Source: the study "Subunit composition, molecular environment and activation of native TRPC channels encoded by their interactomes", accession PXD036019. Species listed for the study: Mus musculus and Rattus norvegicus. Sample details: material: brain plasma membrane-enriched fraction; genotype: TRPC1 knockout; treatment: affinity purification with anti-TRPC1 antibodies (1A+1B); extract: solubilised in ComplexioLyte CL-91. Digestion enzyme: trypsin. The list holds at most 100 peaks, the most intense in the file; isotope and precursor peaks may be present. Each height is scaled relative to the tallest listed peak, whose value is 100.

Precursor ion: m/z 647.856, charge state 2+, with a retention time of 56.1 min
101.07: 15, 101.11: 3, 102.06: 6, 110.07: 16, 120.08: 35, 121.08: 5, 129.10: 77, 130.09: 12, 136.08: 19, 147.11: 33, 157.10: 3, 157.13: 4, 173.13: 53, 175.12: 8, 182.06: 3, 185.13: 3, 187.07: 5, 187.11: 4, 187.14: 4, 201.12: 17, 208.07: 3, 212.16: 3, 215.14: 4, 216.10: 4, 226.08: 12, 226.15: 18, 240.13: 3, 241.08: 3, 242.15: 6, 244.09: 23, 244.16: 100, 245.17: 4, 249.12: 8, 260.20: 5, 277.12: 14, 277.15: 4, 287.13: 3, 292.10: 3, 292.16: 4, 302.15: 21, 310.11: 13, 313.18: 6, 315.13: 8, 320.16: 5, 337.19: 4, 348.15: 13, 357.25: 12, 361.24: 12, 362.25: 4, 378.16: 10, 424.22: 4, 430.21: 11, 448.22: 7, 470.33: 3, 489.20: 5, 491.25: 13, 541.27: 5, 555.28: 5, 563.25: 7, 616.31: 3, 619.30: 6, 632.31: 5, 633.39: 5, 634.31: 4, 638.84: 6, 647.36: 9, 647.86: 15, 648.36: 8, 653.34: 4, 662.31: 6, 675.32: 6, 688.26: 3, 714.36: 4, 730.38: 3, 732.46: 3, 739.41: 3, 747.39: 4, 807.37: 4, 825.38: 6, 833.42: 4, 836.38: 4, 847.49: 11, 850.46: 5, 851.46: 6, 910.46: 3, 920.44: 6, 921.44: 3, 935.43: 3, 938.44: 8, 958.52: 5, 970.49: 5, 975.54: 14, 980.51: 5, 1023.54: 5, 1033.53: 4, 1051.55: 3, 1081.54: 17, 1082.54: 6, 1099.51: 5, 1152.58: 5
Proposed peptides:
1) (fo)-YKQDVYLLPK, 85%
Ion assignments:
| m/z | ion |
|---|---|
| 147.11 | y1 |
| 244.16 | y2 |
| 357.25 | y3 |
| 470.33 | y4 |
| 633.39 | y5 |
| 732.46 | y6 |
| 847.49 | y7 |
| 975.54 | y8 |
| 320.16 | b2 |
| 448.22 | b3 |
| 563.25 | b4 |
| 662.31 | b5 |
| 825.38 | b6 |
| 1051.55 | b8 |
| 129.10 | y1-H2O |
| 130.09 | y1-NH3 |
| 226.15 | y2-H2O |
| 958.52 | y8-NH3 |
| 302.15 | b2-H2O |
| 430.21 | b3-H2O |
| 807.37 | b6-H2O |
| 920.44 | b7-H2O |
| 1033.53 | b8-H2O |
| 292.16 | a2 |
| 1023.54 | a8 |
| 638.84 | prec-H2O^2 |
| 647.86 | prec^2 |
| 378.16 | internal DVY |
| 491.25 | internal DVYL |
| 101.07 | immonium Q |
| 101.11 | immonium K |
| 136.08 | immonium Y |
| 245.17 | y2 iso1 |
| 648.36 | prec^2 iso1 |
| 921.44 | b7-H2O iso1 |